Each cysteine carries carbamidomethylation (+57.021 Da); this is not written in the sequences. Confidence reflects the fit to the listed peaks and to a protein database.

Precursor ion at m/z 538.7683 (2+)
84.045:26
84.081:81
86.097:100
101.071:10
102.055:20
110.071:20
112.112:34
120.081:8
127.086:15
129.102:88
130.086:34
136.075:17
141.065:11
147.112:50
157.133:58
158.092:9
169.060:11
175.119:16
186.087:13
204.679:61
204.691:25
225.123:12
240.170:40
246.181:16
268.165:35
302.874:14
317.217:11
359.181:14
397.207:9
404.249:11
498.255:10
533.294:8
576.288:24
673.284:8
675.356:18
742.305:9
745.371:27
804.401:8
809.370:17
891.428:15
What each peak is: 84.045 = E-18 immonium; 84.081 = K-17 immonium; 86.097 = L/I immonium; 101.071 = Q immonium; 102.055 = E immonium; 112.112 = a1; 129.102 = y1-18; 130.086 = y1-17; 147.112 = y1; 240.170 = a2; 246.181 = y2; 268.165 = b2; 317.217 = y3; 397.207 = b3; 404.249 = y4; 533.294 = y5; 673.284 = b5; 742.305 = b6-18; 745.371 = y7-64; 809.370 = y7
Suggested sequence: [Delta:H(2)C(2)]-LQEM[Oxidation]ESAVK
Confidence in the match: highly likely, 90%
Mass error: +0.1 ppm
Share of listed intensity explained: 63%
Bonds covered: 7 of 8
Source protein: Myosin-9 (Myh9, Q8VDD5)
Protein positions: 1794-1802
Residues the ladder does not order: L1-Q2

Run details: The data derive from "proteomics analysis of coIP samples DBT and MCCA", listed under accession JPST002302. The sample was taken from Mus musculus. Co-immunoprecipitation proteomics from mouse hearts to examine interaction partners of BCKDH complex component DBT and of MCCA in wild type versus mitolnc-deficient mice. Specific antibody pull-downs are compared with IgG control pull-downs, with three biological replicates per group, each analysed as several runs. Recorded for this sample: treatment: anti-MCCA antibody pull-down. The proteins underwent trypsin digestion. Mass spectrometer Q Exactive, fragmentation HCD.